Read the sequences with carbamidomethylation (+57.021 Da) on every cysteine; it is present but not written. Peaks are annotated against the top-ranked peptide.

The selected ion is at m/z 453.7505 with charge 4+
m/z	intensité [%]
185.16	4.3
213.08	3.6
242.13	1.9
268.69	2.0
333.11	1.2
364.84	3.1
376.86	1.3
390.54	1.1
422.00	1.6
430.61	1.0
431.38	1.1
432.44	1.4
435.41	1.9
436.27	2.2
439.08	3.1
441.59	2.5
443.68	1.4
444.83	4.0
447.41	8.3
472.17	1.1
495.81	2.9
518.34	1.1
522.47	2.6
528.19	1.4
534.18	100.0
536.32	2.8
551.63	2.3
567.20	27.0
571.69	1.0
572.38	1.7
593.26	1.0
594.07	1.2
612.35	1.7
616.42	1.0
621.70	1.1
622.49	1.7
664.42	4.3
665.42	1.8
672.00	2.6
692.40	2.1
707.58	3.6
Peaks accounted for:
534.18 → y14^3
567.20 → y15^3
185.16 → a2
213.08 → b2
707.58 → y12^2
495.81 → y13^3
672.00 → y11^2
Ranked matches:
#1 IVDAASLRPHYAETLR - 98%
Molecular formula: C80H130N24O24 | Calculated monoisotopic mass: 1810.9690 Da | Precursor error: +2.2 ppm | Bonds covered: 5 of 15 | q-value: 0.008 | Source protein: Tuberculostearic acid methyltransferase UfaA1 (ufaA1, O53732) | Taxon: Mycobacterium tuberculosis | Measured neutral mass: 1810.973 Da | Order taken from the database: S6-R16

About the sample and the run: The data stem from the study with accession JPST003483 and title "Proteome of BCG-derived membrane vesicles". The sample is from Mycobacterium tuberculosis variant bovis BCG. Recorded for this sample: strain: BCG; material: membrane vesicles; extract: SDS-PAGE in-gel tryptic digest. Enzyme: trypsin. Spectra were acquired on LTQ Orbitrap Velos Pro. The fragment scans are low resolution (about ±0.5 m/z).